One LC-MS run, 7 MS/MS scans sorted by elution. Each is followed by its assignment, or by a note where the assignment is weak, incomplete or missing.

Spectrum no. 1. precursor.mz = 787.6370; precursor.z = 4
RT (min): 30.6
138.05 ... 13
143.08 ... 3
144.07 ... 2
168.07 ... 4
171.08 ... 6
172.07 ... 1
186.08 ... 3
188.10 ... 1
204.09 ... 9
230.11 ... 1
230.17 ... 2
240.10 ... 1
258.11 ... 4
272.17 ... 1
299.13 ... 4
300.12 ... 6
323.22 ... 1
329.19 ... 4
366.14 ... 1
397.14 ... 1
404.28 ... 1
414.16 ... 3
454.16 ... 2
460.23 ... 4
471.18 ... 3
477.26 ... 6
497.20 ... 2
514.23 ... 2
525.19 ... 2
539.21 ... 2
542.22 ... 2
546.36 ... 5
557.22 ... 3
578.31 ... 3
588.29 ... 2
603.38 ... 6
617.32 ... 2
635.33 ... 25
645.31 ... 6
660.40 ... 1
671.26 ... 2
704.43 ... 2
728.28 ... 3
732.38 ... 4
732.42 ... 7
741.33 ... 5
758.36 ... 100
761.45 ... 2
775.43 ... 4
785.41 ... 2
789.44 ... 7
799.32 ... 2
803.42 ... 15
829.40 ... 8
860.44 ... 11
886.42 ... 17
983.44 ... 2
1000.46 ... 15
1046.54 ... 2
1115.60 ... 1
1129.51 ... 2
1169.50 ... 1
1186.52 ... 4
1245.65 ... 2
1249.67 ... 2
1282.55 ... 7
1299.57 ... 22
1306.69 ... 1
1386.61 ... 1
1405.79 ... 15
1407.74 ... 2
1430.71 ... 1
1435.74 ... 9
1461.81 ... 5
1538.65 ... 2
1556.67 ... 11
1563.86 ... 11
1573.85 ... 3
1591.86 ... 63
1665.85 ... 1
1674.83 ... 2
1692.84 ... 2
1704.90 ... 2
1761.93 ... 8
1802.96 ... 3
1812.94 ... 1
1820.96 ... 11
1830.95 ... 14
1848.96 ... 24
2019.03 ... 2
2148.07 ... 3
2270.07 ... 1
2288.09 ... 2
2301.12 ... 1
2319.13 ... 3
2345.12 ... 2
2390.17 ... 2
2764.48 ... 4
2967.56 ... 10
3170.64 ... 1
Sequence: [+304.2071]-GDTGPAGP[+15.9949]K[+304.2071]GEP[+15.9949]GSP[+15.9949]GENGAP[+15.9949]GQMGPR
Match confidence: 0.90
Competing matches: none
Matched peaks: 143.08: internal GP[+15.9949]-CO, 171.08: internal GP[+15.9949], 172.07: internal NG, 240.10: internal P[+15.9949]GS-H2O, 258.11: internal P[+15.9949]GS, 272.17: y2, 299.13: internal P[+15.9949]GQ, 300.12: internal GEP[+15.9949], 329.19: y3, 414.16: internal P[+15.9949]GEN, 460.23: y4, 471.18: internal P[+15.9949]GENG, 477.26: b2, 542.22: internal P[+15.9949]GENGA, 546.36: internal P[+15.9949]K[+304.2071], 557.22: internal P[+15.9949]GSP[+15.9949]GE, 578.31: b3, 588.29: y5, 603.38: internal GP[+15.9949]K[+304.2071], 617.32: b4-H2O, 635.33: b4, 645.31: y6, 660.40: internal GP[+15.9949]K[+304.2071]G, 732.38: b5, 732.42: internal P[+15.9949]K[+304.2071]GE, 741.33: y7-NH3, 758.36: y7, 775.43: a6, 785.41: b6-H2O, 803.42: b6, 829.40: y8, 860.44: b7, 886.42: y9, 983.44: y10-NH3, 1000.46: y10, 1129.51: y11, 1169.50: y12-NH3, 1186.52: y12, 1282.55: y13-NH3, 1299.57: y13, 1386.61: y14, 1405.79: b9, 1538.65: y16-H2O, 1556.67: y16, 1563.86: a11, 1573.85: b11-H2O, 1591.86: b11, 1704.90: b12, 1761.93: b13, 1820.96: a14, 1830.95: b14-H2O, 1848.96: b14, 2019.03: b16, 2148.07: b17, 2270.07: y20-H2O, 2288.09: y20, 2301.12: b19-H2O, 2319.13: b19, 2345.12: y21, 2390.17: b20

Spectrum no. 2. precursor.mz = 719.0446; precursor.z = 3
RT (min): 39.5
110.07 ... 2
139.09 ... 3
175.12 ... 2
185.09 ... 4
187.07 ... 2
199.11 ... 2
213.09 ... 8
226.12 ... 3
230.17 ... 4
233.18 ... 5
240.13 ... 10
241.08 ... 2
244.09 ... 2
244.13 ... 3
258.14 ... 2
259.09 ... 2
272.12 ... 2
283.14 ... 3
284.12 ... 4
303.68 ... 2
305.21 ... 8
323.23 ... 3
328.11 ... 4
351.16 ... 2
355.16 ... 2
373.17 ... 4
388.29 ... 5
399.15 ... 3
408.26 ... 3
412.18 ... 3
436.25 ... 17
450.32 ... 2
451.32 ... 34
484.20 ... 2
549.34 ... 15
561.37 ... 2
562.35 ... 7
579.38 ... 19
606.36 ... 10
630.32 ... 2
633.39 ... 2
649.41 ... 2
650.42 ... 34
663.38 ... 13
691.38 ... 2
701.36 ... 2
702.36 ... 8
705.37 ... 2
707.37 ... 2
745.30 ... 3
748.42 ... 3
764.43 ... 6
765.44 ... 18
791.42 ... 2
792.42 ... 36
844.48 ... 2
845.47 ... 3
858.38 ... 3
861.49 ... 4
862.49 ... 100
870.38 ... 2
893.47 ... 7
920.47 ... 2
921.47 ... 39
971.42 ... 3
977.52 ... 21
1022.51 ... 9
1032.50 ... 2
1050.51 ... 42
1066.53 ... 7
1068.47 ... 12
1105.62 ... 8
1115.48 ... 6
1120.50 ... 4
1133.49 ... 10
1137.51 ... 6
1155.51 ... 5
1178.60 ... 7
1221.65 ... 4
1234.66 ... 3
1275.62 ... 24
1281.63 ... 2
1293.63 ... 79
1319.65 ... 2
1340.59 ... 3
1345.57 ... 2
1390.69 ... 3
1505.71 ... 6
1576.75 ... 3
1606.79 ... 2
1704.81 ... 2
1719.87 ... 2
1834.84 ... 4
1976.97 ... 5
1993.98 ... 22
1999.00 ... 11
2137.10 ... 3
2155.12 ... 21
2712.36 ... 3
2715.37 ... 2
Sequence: MLGGEEEK[+304.2071]DPDAQK[+304.2071]
Match confidence: 0.90
Competing matches: none
Matched peaks: 185.09: internal DP-CO, 187.07: internal GE, 213.09: internal DP, 241.08: internal EE-H2O, 244.09: internal GGE, 259.09: internal EE, 284.12: internal PDA, 305.21: whole tag, 328.11: internal DPD, 399.15: internal DPDA, 412.18: internal PDAQ, 451.32: y1, 561.37: y2-H2O, 562.35: y2-NH3, 579.38: y2, 633.39: y3-NH3, 650.42: y3, 748.42: y4-NH3, 765.44: y4, 844.48: y5-H2O, 845.47: y5-NH3, 862.49: y5, 977.52: y6, 1178.60: b8, 1275.62: b9-H2O, 1293.63: b9, 1390.69: b10, 1505.71: b11, 1576.75: b12, 1704.81: b13, 2155.12: precursor

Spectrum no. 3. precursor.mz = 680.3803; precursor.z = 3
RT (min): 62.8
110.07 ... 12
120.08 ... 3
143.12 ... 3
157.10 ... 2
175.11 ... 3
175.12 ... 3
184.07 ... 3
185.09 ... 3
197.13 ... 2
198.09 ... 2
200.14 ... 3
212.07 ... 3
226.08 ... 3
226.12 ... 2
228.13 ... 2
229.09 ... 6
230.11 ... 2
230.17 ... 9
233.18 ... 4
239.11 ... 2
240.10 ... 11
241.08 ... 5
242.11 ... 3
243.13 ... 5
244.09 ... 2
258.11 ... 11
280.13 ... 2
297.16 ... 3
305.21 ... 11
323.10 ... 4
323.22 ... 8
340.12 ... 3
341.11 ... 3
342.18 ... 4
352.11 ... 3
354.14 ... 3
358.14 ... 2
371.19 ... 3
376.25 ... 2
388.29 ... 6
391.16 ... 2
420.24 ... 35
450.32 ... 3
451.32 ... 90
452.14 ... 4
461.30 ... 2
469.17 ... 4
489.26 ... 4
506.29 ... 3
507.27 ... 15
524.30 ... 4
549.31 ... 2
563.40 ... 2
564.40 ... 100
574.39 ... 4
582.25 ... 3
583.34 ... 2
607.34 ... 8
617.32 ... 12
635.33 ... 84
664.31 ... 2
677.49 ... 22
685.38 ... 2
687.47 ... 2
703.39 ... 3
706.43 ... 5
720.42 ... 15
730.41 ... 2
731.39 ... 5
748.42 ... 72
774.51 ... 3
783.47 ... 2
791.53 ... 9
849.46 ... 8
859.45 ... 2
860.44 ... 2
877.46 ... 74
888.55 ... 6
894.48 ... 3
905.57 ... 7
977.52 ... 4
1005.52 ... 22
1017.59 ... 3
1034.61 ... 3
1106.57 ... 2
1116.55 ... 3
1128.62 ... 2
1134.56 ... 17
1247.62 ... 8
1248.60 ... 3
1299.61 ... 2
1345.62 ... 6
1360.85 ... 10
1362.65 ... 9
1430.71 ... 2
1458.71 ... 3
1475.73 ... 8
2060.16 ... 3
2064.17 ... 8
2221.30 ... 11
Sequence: [+304.2071]-N[+0.9840]SQLEQENNLLK[+304.2071]
Match confidence: 0.99
Competing matches: none
Matched peaks: 200.14: internal NL-CO, 226.08: internal EN-H2O, 228.13: internal NL, 229.09: internal NN, 230.11: internal EQ-CO, 240.10: internal EQ-H2O, 243.13: internal LE, 244.09: internal EN, 258.11: internal EQ, 305.21: whole tag, 340.12: internal ENN-H2O, 342.18: internal NNL, 358.14: internal ENN, 371.19: internal QLE, 420.24: b1, 451.32: y1, 489.26: b2-H2O, 507.27: b2, 564.40: y2, 607.34: a3, 617.32: b3-H2O, 635.33: b3, 677.49: y3, 720.42: a4, 730.41: b4-H2O, 731.39: b4-NH3, 748.42: b4, 774.51: y4-NH3, 791.53: y4, 849.46: a5, 859.45: b5-H2O, 860.44: b5-NH3, 877.46: b5, 888.55: y5-NH3, 905.57: y5, 977.52: a6, 1005.52: b6, 1017.59: y6-NH3, 1034.61: y6, 1106.57: a7, 1116.55: b7-H2O, 1134.56: b7, 1248.60: b8, 1345.62: b9-NH3, 1362.65: b9, 1458.71: b10-NH3, 1475.73: b10

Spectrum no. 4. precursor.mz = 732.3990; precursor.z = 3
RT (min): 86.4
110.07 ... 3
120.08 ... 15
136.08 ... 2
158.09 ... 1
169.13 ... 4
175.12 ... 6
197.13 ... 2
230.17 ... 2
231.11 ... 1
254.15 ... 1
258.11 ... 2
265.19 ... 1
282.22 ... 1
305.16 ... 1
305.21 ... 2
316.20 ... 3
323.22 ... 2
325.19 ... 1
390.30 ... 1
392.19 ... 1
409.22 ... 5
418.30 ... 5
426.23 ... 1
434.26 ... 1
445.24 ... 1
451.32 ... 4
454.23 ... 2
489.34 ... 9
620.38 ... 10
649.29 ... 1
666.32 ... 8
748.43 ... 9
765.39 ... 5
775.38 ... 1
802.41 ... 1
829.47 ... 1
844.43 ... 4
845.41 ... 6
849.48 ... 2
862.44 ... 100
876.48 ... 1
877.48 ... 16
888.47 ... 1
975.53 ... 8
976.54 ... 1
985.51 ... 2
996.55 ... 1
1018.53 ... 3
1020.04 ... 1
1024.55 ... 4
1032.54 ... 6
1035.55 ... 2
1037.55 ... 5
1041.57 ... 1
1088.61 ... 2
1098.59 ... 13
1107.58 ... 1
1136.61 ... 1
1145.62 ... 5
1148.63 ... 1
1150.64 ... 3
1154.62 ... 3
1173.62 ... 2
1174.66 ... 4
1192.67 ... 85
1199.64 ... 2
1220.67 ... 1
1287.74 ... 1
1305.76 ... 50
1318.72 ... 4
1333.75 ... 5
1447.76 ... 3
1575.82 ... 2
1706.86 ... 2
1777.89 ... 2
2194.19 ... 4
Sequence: [+304.2071]-LAMQEVMILPVGAESFR
Match confidence: 0.75
Competing matches: something unlisted - 0.25
Matched peaks: 120.08: imm. F, 158.09: y1-NH3, 169.13: internal PV-CO, 175.12: y1, 197.13: internal PV, 254.15: internal PVG, 258.11: internal QE, 305.16: y2-NH3, 305.21: whole tag, 325.19: internal PVGA, 390.30: a1, 392.19: y3-NH3, 409.22: y3, 418.30: b1, 454.23: internal PVGAE, 489.34: b2, 620.38: b3, 649.29: y6-NH3, 666.32: y6, 748.43: b4, 765.39: y7, 844.43: y8-H2O, 845.41: y8-NH3, 849.48: a5, 862.44: y8, 877.48: b5, 975.53: y9, 976.54: b6, 1088.61: y10, 1107.58: b7, 1192.67: a8, 1220.67: b8, 1305.76: a9, 1318.72: y12, 1333.75: b9, 1447.76: y13, 1575.82: y14, 1706.86: y15, 1777.89: y16

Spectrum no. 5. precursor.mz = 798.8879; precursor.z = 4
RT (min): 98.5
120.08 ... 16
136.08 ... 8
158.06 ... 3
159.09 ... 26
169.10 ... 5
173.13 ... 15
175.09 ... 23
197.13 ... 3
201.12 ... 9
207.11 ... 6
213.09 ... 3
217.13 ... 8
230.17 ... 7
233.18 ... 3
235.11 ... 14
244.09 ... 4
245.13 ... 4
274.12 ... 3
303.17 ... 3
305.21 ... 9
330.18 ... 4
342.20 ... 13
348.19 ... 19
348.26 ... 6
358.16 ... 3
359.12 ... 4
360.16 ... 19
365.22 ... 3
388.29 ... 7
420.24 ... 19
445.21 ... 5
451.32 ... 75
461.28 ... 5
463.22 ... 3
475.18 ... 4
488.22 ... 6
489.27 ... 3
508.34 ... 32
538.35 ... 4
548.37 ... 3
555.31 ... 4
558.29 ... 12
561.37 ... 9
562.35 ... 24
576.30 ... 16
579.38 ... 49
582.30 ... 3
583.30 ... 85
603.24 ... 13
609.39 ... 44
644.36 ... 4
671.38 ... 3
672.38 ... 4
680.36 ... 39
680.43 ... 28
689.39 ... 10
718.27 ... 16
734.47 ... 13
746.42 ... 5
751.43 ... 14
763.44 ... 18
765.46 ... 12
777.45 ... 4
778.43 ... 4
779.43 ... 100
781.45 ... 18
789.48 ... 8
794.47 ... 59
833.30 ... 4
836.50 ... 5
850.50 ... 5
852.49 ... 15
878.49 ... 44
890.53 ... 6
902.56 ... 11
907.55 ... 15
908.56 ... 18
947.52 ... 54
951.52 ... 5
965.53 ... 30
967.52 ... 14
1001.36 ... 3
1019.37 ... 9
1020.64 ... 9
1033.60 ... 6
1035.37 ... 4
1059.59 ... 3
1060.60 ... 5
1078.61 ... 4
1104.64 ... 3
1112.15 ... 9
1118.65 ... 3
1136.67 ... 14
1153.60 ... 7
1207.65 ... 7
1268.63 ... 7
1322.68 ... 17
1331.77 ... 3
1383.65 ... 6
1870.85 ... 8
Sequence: [+304.2071]-DYPVVSIEDPFDQDDWDAW[+15.9949]QK[+304.2071]
Match confidence: 0.60
Competing matches: [+304.2071]-DYPVVSIEDPFDQDDW[+15.9949]DAWQK[+304.2071] - 0.10; something unlisted - 0.30
Matched peaks, taking the likeliest candidate: 120.08: imm. F, 136.08: imm. Y, 159.09: imm. W, 173.13: internal SI-CO, 197.13: internal PV, 201.12: internal SI, 213.09: internal DP, 217.13: internal PF-CO, 244.09: internal DQ, 245.13: internal PF, 274.12: internal AW[+15.9949], 305.21: whole tag, 358.16: internal IED, 359.12: internal DQD, 360.16: internal DPF, 420.24: b1, 451.32: y1, 475.18: internal DPFD, 488.22: internal PFDQ, 555.31: a2, 561.37: y2-H2O, 562.35: y2-NH3, 579.38: y2, 583.30: b2, 603.24: internal PFDQD, 680.36: b3, 718.27: internal PFDQDD, 751.43: a4, 763.44: y3-H2O, 779.43: b4, 781.45: y3, 850.50: a5, 852.49: y4, 878.49: b5, 947.52: b6-H2O, 965.53: b6, 967.52: y5, 1060.60: b7-H2O, 1078.61: b7, 1153.60: y6, 1207.65: b8, 1268.63: y7, 1322.68: b9, 1383.65: y8, 1870.85: y12

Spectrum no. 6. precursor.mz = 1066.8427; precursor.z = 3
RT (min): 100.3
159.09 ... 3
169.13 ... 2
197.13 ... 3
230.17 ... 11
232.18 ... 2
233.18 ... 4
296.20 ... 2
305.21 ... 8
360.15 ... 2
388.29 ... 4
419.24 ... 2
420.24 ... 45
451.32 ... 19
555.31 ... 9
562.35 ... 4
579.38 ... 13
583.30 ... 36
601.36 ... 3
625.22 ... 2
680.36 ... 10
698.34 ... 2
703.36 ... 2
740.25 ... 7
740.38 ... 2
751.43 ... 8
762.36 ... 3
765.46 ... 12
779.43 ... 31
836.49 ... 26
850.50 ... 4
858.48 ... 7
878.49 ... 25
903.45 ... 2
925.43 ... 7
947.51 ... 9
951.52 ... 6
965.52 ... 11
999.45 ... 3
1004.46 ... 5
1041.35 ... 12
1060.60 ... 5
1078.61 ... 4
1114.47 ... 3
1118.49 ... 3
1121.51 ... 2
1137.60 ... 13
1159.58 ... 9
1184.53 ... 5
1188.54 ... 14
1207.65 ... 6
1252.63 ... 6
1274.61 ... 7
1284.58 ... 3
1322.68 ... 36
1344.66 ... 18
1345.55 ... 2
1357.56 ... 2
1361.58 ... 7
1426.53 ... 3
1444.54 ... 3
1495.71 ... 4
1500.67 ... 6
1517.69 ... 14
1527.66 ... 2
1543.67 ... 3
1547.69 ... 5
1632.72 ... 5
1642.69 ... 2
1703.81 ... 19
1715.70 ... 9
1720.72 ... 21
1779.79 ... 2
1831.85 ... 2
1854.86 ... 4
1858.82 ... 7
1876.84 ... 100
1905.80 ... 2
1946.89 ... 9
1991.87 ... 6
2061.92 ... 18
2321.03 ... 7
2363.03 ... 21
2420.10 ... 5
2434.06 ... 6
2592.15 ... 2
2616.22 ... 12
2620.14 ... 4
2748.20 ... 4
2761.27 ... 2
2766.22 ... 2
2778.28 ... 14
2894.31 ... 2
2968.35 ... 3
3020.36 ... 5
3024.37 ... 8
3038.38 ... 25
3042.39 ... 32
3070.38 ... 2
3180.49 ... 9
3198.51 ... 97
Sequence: [+304.2071]-DYPVVSIEDPFDQDDWDAWQK[+304.2071] with a sodium ion in place of a proton (+21.982 Da) (unlocalised)
Match confidence: 0.90
Competing matches: none
Matched peaks: 159.09: imm. W, 169.13: internal PV-CO, 197.13: internal PV, 296.20: internal PVV, 305.21: whole tag, 360.15: internal DPF, 420.24: b1, 451.32: y1, 555.31: a2, 562.35: y2-NH3, 579.38: y2, 583.30: b2, 625.22: internal PFD[+21.9819]QD, 680.36: b3, 740.25: internal PFD[+21.9819]QDD, 751.43: a4, 765.46: y3, 779.43: b4, 836.49: y4, 850.50: a5, 878.49: b5, 947.51: b6-H2O, 951.52: y5, 965.52: b6, 1060.60: b7-H2O, 1078.61: b7, 1137.60: y6, 1207.65: b8, 1252.63: y7, 1322.68: b9, 1495.71: y9, 1632.72: y10, 1703.81: b12, 1779.79: y11, 1831.85: b13, 1858.82: y12-H2O, 1876.84: y12, 1946.89: b14, 1991.87: y13, 2061.92: b15, 2321.03: y16, 2363.03: b17, 2420.10: y17, 2434.06: b18, 2592.15: a19, 2616.22: y19, 2620.14: b19, 2748.20: b20, 2761.27: y20-H2O, 3198.51: precursor

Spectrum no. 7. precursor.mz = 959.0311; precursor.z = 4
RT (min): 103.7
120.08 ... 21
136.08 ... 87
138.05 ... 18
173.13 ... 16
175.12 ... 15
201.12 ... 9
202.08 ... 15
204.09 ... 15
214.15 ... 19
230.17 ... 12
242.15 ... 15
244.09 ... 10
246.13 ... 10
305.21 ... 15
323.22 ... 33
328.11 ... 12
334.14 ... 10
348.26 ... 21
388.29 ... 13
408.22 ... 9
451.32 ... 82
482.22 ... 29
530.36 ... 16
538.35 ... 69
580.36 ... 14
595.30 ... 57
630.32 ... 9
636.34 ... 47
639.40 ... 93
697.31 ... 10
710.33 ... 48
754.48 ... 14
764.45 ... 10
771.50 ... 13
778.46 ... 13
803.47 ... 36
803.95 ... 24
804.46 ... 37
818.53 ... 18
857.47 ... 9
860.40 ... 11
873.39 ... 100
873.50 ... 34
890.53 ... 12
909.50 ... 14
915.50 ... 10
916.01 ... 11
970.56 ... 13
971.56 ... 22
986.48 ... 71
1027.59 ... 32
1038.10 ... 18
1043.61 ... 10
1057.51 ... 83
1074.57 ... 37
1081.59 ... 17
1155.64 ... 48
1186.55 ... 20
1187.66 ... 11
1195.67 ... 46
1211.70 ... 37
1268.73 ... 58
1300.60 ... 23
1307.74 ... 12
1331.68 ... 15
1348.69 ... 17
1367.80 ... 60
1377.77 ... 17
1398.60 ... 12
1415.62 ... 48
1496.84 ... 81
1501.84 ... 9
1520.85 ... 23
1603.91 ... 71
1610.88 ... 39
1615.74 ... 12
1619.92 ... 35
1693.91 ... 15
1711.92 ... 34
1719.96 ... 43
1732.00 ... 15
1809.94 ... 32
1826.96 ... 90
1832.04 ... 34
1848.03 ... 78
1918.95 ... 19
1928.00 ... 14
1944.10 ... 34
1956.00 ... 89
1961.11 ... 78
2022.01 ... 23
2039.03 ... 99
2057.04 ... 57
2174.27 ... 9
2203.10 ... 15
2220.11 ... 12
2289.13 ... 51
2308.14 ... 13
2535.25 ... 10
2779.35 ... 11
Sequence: QIPK[+304.2071]PDDLPPNVLDLIVNSIC[+57.0215]INSAYTSK[+304.2071]
Match confidence: 0.90
Competing matches: none
Matched peaks: 136.08: imm. Y, 214.15: a2, 242.15: b2, 305.21: whole tag, 451.32: y1, 538.35: y2, 639.40: y3, 754.48: b4-NH3, 771.50: b4, 873.50: y5, 915.50: b14-NH3++, 971.56: b15-H2O++, 1074.57: y7, 1081.59: b7-NH3, 1187.66: y8, 1211.70: b8, 1501.84: b11-H2O, 1732.00: b13

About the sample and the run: Sample species: Rattus norvegicus. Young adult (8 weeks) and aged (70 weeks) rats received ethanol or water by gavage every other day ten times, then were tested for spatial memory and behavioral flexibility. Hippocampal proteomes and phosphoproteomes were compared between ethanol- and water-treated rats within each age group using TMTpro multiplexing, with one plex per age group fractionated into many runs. Cleavage enzyme: trypsin. Instrument of acquisition: Q Exactive HF.